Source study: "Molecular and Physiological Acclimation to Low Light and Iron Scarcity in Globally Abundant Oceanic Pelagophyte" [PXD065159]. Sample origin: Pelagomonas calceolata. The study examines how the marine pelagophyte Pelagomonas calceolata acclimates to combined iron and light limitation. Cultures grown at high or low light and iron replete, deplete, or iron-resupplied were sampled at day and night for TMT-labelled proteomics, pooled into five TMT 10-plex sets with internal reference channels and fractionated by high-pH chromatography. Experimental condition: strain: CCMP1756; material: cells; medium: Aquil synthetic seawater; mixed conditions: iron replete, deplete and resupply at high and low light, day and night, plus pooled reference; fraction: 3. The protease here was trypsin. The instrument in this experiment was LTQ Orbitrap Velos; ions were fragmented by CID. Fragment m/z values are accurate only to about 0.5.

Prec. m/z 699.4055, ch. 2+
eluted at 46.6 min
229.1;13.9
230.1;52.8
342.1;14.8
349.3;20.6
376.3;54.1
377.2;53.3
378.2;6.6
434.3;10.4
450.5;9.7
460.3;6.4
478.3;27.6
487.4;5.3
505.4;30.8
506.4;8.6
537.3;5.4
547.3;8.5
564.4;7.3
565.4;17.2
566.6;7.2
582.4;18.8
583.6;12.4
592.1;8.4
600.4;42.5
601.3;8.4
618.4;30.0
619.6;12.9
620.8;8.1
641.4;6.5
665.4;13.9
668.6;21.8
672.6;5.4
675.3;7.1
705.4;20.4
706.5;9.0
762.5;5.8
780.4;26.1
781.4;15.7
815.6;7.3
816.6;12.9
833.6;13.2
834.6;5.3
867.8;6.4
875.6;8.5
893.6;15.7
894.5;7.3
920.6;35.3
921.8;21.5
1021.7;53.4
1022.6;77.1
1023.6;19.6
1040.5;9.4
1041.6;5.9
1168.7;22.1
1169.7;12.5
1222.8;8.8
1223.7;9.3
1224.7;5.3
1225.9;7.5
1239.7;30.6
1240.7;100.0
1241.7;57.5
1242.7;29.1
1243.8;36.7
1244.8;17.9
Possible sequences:
1. [+229.1629]-FTSQSLEK[+229.1629]	0.99
Elemental formula: C57[13C]8H106N12[15N]2O19
Precursor mass error: -0.2 ppm
Matched intensity: 51%
Bond coverage: 7 of 7
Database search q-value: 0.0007
Precursor neutral mass: 1396.796 Da
Order not shown by the fragments: none
Interpreted peaks: a1 at 349.3 | y1 at 376.3 | b2-H2O at 460.3 | b2 at 478.3 | y2-H2O at 487.4 | y2 at 505.4 | y2 isotope at 506.4 | a3 at 537.3 | b3-H2O at 547.3 | b3 at 565.4 | b3 isotope at 566.6 | y3-H2O at 600.4 | y3-H2O isotope at 601.3 | y3 at 618.4 | y3 isotope at 619.6 | a4 at 665.4 | b4-H2O at 675.3 | y4 at 705.4 | y4 isotope at 706.5 | b5-H2O at 762.5 | b5 at 780.4 | b5 isotope at 781.4 | y5-H2O at 815.6 | y5 at 833.6 | y5 isotope at 834.6 | b6-H2O at 875.6 | b6 at 893.6 | b6 isotope at 894.5 | y6 at 920.6 | y6 isotope at 921.8 | y7 at 1021.7 | b7 at 1022.6 | b7 isotope at 1023.6